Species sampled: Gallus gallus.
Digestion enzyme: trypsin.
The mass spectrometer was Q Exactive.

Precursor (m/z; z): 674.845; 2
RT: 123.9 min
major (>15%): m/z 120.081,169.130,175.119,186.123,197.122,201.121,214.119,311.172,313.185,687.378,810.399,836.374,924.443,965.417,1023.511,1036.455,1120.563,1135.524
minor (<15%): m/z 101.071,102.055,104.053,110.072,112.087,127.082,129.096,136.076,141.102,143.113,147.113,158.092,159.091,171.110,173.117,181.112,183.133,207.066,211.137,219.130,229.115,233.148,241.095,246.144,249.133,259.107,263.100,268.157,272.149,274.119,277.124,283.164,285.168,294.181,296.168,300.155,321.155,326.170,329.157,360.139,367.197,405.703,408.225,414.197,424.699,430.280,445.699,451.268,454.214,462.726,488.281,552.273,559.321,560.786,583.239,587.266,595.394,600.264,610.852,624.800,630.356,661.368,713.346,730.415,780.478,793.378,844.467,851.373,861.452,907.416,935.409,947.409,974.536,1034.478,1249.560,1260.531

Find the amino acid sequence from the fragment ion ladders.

The neutral mass calculated from the precursor m/z 674.845 and charge 2+ is 1347.675 Da.

y ions: C-terminus first, starting mass water plus a proton (19.018):
y1 175.119: +156.101 = R
y3 451.268: +276.149 = a gap that may be L/I + Y (this step gives no order)
y4 600.264: +148.996 = C(+45.99)
y5 713.346: +113.082 = L/I
y6 810.399: +97.053 = P
y7 924.443: +114.044 = N
y8 1023.511: +99.068 = V
y9 1120.563: +97.052 = P
Last y ion to MH+: 228.12 = a gap that may be D + L/I, or E + V (this step gives no order)

b series, N-terminal end first, starting from the mass of a proton (1.007):
b2 229.115: +228.108 = a gap that may be D + L/I, or E + V, or M + P (this step gives no order)
b3 326.170: +97.055 = P

What the steps support is (228.108 Da)PVNPLC(+45.99)(276.149 Da)R; they leave the rest open. Any L could be I.

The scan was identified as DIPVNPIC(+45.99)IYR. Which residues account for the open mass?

DI accounts for the 228.108 gap (calc. 228.111).
IY accounts for the 276.149 gap (calc. 276.147).
Whole peptide: calculated 1347.668 Da, measured 1347.675.

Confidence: 90%
Labelled peaks: 175.12 y1, 451.27 y3, 600.26 y4, 713.35 y5, 810.40 y6, 405.70 y6^2, 924.44 y7, 462.73 y7^2, 1023.51 y8, 1120.56 y9, 560.79 y9^2, 229.12 b2, 326.17 b3, 158.09 y1-17, 321.16 y2-17, 583.24 y4-17, 793.38 y6-17, 907.42 y7-17, 454.21 y7-17^2, 552.27 y9-17^2, 201.12 a2, 311.17 int PVN, 360.14 int PIC(+45.99), 408.23 int PVNP, 112.09 imm(R-17), 136.08 imm(Y)
Likely co-fragmented peptide: VNVAEC(+45.99)GAEALAR (2+), giving 214.12 b2, 313.19 b3, 430.28 y4, 559.32 y5, 630.36 y6, 687.38 y7, 836.37 y8, 965.42 y9, 1036.46 y10, 1135.52 y11, 1249.56 y12